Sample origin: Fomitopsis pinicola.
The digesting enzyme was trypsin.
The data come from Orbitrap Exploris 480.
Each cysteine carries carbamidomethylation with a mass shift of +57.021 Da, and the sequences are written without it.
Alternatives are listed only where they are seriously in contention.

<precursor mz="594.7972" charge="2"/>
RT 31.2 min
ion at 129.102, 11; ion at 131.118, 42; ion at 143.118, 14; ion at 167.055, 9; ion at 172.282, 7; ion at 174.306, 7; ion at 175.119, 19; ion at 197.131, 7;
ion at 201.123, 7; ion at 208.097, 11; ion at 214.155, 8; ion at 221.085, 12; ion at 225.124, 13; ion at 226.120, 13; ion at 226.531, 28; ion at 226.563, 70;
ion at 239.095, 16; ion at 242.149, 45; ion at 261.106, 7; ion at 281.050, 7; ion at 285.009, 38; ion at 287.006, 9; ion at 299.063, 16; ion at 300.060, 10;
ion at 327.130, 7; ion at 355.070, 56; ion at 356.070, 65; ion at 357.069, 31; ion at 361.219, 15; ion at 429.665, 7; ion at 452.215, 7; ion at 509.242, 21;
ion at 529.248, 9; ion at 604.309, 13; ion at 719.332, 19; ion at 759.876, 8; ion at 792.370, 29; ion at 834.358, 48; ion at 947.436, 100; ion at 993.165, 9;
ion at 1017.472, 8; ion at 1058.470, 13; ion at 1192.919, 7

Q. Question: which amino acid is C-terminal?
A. Arginine, i.e. R.

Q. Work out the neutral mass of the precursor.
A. 1187.580 Da, where the mass equals 2 times (m/z − 1.00728).

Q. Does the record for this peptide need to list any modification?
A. No modifications to list.

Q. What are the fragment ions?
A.
m/z 175.119: y1
m/z 361.219: y3
m/z 604.309: y5
m/z 719.332: y6
m/z 834.358: y7
m/z 947.436: y8
m/z 242.149: b2
m/z 1058.470: y9-NH3
m/z 529.248: y9-H2O++
m/z 225.124: b2-NH3
m/z 214.155: a2

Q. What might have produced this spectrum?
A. LQLDDQDSVR
Estimated confidence: confident, 99%